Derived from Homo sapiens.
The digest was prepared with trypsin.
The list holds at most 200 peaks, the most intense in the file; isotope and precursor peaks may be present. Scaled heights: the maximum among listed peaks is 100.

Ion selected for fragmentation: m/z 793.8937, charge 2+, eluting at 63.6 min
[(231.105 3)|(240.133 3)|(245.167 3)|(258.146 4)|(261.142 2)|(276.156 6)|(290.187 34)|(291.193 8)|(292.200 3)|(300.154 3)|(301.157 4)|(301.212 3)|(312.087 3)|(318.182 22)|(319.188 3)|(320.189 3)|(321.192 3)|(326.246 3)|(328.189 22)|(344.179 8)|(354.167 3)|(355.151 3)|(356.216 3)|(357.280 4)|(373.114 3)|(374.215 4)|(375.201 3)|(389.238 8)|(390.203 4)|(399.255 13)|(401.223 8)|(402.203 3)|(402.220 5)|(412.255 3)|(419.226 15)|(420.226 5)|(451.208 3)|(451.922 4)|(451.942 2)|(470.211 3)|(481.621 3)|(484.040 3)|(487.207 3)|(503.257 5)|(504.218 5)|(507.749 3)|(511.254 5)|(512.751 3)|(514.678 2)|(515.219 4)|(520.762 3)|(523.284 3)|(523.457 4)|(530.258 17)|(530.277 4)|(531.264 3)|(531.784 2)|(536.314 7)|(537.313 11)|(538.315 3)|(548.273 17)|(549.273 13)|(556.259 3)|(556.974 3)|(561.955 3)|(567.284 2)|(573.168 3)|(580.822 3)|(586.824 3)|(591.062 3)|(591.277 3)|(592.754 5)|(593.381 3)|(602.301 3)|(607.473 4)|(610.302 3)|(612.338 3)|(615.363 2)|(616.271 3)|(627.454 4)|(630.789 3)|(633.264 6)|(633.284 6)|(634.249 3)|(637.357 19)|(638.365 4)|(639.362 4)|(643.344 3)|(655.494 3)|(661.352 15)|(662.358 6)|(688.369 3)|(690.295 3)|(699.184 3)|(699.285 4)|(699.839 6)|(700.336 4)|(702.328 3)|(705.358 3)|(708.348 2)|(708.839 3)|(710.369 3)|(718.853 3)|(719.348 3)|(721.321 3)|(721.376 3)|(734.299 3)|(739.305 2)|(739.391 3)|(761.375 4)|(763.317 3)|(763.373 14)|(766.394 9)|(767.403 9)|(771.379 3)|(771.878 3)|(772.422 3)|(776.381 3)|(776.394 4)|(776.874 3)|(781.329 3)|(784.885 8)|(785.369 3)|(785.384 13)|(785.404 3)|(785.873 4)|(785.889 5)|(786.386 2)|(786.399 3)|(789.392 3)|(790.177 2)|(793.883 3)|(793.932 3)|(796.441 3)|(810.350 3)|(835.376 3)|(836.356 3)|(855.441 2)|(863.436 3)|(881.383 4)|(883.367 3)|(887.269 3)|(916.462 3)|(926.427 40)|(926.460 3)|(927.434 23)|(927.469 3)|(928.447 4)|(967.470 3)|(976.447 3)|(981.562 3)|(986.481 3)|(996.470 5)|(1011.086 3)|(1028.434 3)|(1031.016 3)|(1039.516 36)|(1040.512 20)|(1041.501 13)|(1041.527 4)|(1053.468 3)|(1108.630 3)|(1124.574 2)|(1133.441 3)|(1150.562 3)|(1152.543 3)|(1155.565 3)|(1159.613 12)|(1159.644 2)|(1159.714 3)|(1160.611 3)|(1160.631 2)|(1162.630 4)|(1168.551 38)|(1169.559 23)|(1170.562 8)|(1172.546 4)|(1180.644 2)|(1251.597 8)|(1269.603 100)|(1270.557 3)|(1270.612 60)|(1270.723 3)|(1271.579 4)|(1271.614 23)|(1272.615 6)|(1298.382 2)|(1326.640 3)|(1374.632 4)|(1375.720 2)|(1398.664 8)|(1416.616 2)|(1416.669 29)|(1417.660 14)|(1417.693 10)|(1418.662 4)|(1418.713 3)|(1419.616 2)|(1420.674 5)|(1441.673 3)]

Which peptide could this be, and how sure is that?
#1 [Carbamidomethyl]-IFTELC[Carbamidomethyl]ETFLEK, 0.85

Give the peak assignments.
  276.156 y2
  389.238 y3
  536.314 y4
  637.357 y5
  766.394 y6
  926.427 y7
  1039.516 y8
  1168.551 y9
  1269.603 y10
  1416.669 y11
  708.839 y11^2+
  318.182 b2
  419.226 b3
  548.273 b4
  661.352 b5
  258.146 y2-H2O
  511.254 y8-H2O^2+
  1150.562 y9-H2O
  1251.597 y10-H2O
  1398.664 y11-H2O
  699.839 y11-H2O^2+
  401.223 b3-H2O
  530.258 b4-H2O
  643.344 b5-H2O
  290.187 a2
  784.885 precursor-H2O^2+
  785.384 precursor-NH3^2+
  344.179 internal-TEL
  390.203 internal-FLE
  291.193 a2 isotope
  319.188 b2 isotope
  420.226 b3 isotope
  531.264 b4-H2O isotope
  638.365 y5 isotope
  662.358 b5 isotope
  700.336 y11-H2O^2+ isotope
  767.403 y6 isotope
  785.889 precursor-NH3^2+ isotope
  786.386 precursor-NH3^2+ 2nd isotope
  927.434 y7 isotope
  1040.512 y8 isotope
  1169.559 y9 isotope
  1170.562 y9 2nd isotope
  1270.612 y10 isotope
  1271.614 y10 2nd isotope
  1272.615 y10 3rd isotope

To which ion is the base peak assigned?
That peak, m/z 1269.603, is y10: the last 10 residues (TELCETFLEK), charge 1+.

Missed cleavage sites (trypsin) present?
None were missed.